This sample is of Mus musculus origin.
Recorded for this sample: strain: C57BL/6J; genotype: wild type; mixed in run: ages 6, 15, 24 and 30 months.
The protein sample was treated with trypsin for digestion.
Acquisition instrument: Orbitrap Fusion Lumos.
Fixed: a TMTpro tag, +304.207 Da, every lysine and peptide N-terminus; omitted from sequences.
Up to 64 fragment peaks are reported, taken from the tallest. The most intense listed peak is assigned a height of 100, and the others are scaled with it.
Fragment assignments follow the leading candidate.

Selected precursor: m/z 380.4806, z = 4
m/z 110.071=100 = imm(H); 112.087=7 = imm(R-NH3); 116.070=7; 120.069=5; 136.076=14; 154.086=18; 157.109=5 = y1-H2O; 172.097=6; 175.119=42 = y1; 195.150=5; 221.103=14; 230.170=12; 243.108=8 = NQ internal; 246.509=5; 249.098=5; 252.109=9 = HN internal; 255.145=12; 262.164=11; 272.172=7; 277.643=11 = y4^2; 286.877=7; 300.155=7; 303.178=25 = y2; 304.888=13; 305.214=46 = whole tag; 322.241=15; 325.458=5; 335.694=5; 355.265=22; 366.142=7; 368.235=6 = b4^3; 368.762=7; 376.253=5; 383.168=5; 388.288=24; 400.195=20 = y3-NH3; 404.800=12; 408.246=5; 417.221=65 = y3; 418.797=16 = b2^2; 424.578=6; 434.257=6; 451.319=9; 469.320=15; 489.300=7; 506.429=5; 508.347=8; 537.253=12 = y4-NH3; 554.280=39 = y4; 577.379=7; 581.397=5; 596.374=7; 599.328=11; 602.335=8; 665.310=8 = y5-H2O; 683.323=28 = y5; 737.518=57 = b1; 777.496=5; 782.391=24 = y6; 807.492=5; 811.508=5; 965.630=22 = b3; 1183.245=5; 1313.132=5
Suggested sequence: KVEHNQR
Confidence: 99%
Chemical formula: C53[13C]14H113N17[15N]4O18; Calculated mass: 1517.8924 Da; Mass error: +0.6 ppm; Explained intensity: 59%; Backbone bonds with an ion: 6 of 6; Measured neutral mass: 1517.893 Da; Residues whose order the peaks leave open: none